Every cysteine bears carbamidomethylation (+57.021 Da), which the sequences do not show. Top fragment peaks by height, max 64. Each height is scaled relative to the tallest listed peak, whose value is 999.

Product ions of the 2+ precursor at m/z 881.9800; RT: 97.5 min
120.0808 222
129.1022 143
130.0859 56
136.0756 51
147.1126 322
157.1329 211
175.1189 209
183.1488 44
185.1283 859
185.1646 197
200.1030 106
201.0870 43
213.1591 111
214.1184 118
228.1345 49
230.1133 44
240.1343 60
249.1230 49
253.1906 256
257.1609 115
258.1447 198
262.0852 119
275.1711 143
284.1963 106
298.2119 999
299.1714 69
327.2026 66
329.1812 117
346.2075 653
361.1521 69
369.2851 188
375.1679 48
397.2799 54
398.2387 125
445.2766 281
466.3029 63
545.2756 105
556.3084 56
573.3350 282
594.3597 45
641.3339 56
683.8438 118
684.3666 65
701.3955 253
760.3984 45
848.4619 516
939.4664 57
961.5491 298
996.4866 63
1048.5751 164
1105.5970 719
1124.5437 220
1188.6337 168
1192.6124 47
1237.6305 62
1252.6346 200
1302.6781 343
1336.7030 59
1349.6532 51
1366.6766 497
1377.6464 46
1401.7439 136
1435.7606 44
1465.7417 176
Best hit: IAIVNM[+15.9949]GSLFQQVAQK 99%
Chemical formula: C78H131N21O23S
Calculated monoisotopic mass: 1761.9447 Da
Mass error: +0.4 ppm
Matched intensity: 86%
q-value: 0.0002
Precursor neutral mass: 1761.945 Da
Order not fixed by the main ion series: I1-A2
Annotation: 147.1126 -> y_1 | 275.1711 -> y_2 | 346.2075 -> y_3 | 445.2766 -> y_4 | 573.3350 -> y_5 | 701.3955 -> y_6 | 848.4619 -> y_7 | 961.5491 -> y_8 | 1048.5751 -> y_9 | 1105.5970 -> y_10 | 1252.6346 -> y_11 | 1366.6766 -> y_12 | 683.8438 -> y_12 2+ | 1465.7417 -> y_13 | 185.1283 -> b_2 | 298.2119 -> b_3 | 397.2799 -> b_4 | 129.1022 -> y_1-H2O | 130.0859 -> y_1-NH3 | 257.1609 -> y_2-H2O | 258.1447 -> y_2-NH3 | 329.1812 -> y_3-NH3 | 556.3084 -> y_5-NH3 | 684.3666 -> y_6-NH3 | 1188.6337 -> y_11-CH4SO | 1302.6781 -> y_12-CH4SO | 1349.6532 -> y_12-NH3 | 1401.7439 -> y_13-CH4SO | 594.3597 -> b_6-CH4SO | 641.3339 -> b_6-NH3 | 157.1329 -> a_2 | 369.2851 -> a_4 | 185.1646 -> internal IV-CO | 200.1030 -> internal AQ | 213.1591 -> internal IV | 214.1184 -> internal VN | 228.1345 -> internal QV | 262.0852 -> internal NM[+15.9949] | 284.1963 -> internal AIV | 299.1714 -> internal QVA | 327.2026 -> internal IVN | 361.1521 -> internal VNM[+15.9949] | 398.2387 -> internal AIVN | 120.0808 -> imm F
Another precursor seems to contribute: TQVVVLGAGPAGYSAAFR, charge 2, m/z 882.48; its peaks: 175.1189 -> y_1 | 230.1133 -> b_2 | 939.4664 -> y_9 | 996.4866 -> y_10 | 1124.5437 -> y_12 | 1237.6305 -> y_13 | 1336.7030 -> y_14 | 1435.7606 -> y_15

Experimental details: For digestion, trypsin was used. Instrument: Q Exactive HF.